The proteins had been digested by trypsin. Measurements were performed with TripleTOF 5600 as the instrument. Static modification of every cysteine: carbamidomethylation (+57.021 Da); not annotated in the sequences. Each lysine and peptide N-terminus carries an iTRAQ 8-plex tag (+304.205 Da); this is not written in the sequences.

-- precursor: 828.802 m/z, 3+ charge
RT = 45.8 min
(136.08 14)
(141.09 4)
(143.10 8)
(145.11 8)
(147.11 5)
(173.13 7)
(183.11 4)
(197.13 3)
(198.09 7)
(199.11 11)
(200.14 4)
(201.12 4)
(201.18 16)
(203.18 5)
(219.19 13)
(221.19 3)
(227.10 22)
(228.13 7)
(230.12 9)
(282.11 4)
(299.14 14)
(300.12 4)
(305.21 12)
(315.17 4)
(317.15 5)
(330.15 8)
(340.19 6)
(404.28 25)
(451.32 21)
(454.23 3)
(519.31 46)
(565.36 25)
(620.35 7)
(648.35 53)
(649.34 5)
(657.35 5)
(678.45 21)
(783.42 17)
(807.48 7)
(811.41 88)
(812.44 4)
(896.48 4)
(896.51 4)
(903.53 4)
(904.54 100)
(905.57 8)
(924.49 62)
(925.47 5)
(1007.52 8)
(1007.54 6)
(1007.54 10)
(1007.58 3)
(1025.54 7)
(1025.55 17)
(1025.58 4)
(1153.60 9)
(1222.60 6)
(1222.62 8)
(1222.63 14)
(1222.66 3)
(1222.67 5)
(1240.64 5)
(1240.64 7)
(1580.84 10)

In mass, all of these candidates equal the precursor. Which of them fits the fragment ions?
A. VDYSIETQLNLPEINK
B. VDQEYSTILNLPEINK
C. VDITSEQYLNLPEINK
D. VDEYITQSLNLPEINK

The answer is D, VDEYITQSLNLPEINK. Count the b and y ions that match: 9 for A, 9 for B, 9 for C and 14 for D.

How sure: 0.99
Assignments:
y1: 451.32
y2: 565.36
y3: 678.45
y4: 807.48
y5: 904.54
b1: 404.28
b2: 519.31
b3: 648.35
b4: 811.41
b5: 924.49
b6: 1025.55
b7: 1153.60
b8: 1240.64
b11: 1580.84
b6-18: 1007.54
b8-18: 1222.62
a3: 620.35
a4: 783.42
int. SL-28: 173.13
int. SL-18: 183.11
int. PE-28: 199.11
int. LN-28: 200.14
int. SL: 201.12
int. PE: 227.10
int. LN: 228.13
int. TQ: 230.12
int. TQS-18: 299.14
int. SLN: 315.17
int. TQS: 317.15
int. NLPE: 454.23
immonium Y: 136.08
cleaved tag: 305.21